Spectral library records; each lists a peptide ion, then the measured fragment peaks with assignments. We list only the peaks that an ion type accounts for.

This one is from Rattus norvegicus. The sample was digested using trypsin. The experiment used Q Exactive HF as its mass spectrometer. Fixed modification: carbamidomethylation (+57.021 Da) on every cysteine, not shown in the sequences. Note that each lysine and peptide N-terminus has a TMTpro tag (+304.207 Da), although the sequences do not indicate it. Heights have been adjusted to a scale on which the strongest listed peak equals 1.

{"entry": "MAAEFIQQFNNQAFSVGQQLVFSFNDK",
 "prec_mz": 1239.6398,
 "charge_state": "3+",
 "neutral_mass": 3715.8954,
 "ms2": {"120.081": [0.18, "imm(F)"],"186.087": [0.04, "internal-GQ"],"242.150": [0.06, "internal-IQ"],"243.108": [0.05, "internal-NQ"],"257.124": [0.09, "internal-QQ"],"305.214": [0.06, "tag ion"],"314.146": [0.14, "internal-NQA"],"341.218": [0.03, "internal-QLV"],"357.151": [0.05, "internal-NNQ"],"428.189": [0.04, "internal-NNQA"],"436.254": [0.14, "b1"],"451.319": [0.32, "y1"],"504.220": [0.05, "internal-QFNN"],"507.291": [0.12, "b2"],"566.347": [0.16, "y2"],"578.328": [0.16, "b3"],"680.390": [0.32, "y3"],"707.371": [0.52, "b4"],"826.445": [0.06, "a5"],"827.457": [0.32, "y4"],"854.439": [0.86, "b5"],"914.489": [0.63, "y5"],"939.529": [0.07, "a6"],"967.523": [1.00, "b6"],"1044.538": [0.06, "y6-NH3"],"1061.558": [0.86, "y6"],"1067.588": [0.05, "a7"],"1095.582": [0.57, "b7"],"1142.608": [0.04, "y7-H2O"],"1160.627": [0.37, "y7"],"1195.646": [0.05, "a8"],"1206.623": [0.03, "b8-NH3"],"1223.641": [0.52, "b8"],"1273.710": [0.19, "y8"],"1342.715": [0.04, "a9"],"1370.709": [0.28, "b9"],"1384.743": [0.06, "y9-NH3"],"1401.770": [0.09, "y9"],"1484.752": [0.12, "b10"],"1569.827": [0.04, "y11-NH3"],"1581.772": [0.06, "b11-NH3"],"1586.849": [0.20, "y11"],"1598.794": [0.19, "b11"],"1726.852": [0.36, "b12"],"1772.950": [0.05, "y13"],"1780.865": [0.25, "b13-NH3"],"1797.889": [0.36, "b13"]}}
Probability correct: 99%

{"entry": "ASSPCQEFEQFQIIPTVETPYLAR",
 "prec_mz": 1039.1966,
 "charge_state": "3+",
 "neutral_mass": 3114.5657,
 "ms2": {"120.081": [0.21, "imm(F)"],"136.076": [0.28, "imm(Y)"],"175.119": [0.05, "y1"],"249.123": [0.10, "internal-EF-CO"],"258.107": [0.09, "internal-QE"],"276.134": [0.07, "internal-QF"],"277.118": [0.06, "internal-EF"],"376.251": [0.07, "b1"],"550.315": [0.20, "b3"],"619.356": [0.07, "y5"],"720.404": [0.10, "y6"],"807.398": [0.11, "b5"],"849.445": [0.08, "y7"],"935.458": [0.12, "b6"],"1049.562": [0.06, "y9"],"1064.500": [0.51, "b7"],"1146.615": [1.00, "y10"],"1211.567": [0.24, "b8"],"1259.699": [0.27, "y11"],"1340.613": [0.26, "b9"],"1372.784": [0.14, "y12"],"1468.668": [0.05, "b10"],"1500.841": [0.07, "y13"],"1615.736": [0.16, "b11"],"1647.914": [0.05, "y14"]}}
Probability correct: 99%